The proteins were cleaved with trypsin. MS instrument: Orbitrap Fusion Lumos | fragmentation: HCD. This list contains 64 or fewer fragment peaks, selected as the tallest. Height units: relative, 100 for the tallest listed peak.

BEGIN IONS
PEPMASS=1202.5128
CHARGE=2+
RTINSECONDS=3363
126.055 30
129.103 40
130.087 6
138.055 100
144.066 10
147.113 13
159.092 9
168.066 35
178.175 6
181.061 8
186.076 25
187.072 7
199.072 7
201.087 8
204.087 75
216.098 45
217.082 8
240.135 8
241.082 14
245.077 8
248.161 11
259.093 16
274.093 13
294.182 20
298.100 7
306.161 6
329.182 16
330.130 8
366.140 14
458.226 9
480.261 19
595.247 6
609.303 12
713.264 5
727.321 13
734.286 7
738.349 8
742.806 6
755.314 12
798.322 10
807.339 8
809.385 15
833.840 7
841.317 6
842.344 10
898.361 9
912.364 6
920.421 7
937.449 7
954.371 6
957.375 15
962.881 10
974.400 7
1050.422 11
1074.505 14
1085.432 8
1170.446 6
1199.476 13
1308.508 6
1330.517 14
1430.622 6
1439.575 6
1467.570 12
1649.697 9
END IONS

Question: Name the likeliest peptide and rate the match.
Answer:
1. SQLEC[Carbamidomethyl]HSDQNMHQAEEWFK [firm]

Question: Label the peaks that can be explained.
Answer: 129.103 [y1-H2O] | 130.087 [y1-NH3] | 147.113 [y1] | 159.092 [imm(W)] | 199.072 [b2-NH3] | 216.098 [b2] | 294.182 [y2] | 329.182 [b3] | 330.130 [AEE internal] | 458.226 [b4] | 480.261 [y3] | 609.303 [y4] | 727.321 [a6] | 734.286 [b12^2] | 738.349 [y5] | 755.314 [b6] | 798.322 [b13^2] | 809.385 [y6] | 833.840 [b14^2] | 842.344 [b7] | 898.361 [b15^2] | 920.421 [y7-NH3] | 937.449 [y7] | 954.371 [b16-NH3^2] | 957.375 [b8] | 962.881 [b16^2] | 1074.505 [y8] | 1085.432 [b9] | 1199.476 [b10] | 1330.517 [b11] | 1430.622 [y11-NH3] | 1439.575 [a12] | 1467.570 [b12] | 1649.697 [y13]

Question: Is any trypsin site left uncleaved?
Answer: None present.

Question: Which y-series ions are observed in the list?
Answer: y1, y2, y3, y4, y5, y6, y7, y8 and y13.